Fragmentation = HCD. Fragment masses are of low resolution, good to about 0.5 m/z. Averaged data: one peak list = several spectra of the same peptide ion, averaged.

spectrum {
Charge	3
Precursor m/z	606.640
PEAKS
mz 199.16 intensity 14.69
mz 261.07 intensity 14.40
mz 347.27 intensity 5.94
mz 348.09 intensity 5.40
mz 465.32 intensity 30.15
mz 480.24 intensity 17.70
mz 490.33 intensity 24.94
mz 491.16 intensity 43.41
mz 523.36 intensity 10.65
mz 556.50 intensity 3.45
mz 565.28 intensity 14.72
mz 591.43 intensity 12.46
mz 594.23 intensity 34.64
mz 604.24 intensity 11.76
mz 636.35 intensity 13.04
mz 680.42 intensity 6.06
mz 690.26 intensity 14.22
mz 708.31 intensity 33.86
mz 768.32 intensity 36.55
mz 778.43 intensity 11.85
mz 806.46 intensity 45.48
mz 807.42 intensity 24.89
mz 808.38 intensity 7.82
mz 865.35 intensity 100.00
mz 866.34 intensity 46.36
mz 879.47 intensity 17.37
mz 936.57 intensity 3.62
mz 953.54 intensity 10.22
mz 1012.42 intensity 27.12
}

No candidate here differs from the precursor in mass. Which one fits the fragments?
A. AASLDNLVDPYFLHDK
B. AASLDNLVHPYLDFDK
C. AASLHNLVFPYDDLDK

C, i.e. AASLHNLVFPYDDLDK. Count the b and y ions that match: 2 for A, 3 for B and 10 for C.

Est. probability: 0.99
Identified fragments: 480.24 b5+; 490.33 y4+; 556.50 y9++; 594.23 b6+; 604.24 y10-NH3++ or y10-H2O++; 690.26 b7-NH3+; 768.32 y6+; 806.46 b8+; 807.42 b8+ M+1; 865.35 y7+; 866.34 y7+ M+1; 936.57 b9-NH3+; 953.54 b9+; 1012.42 y8+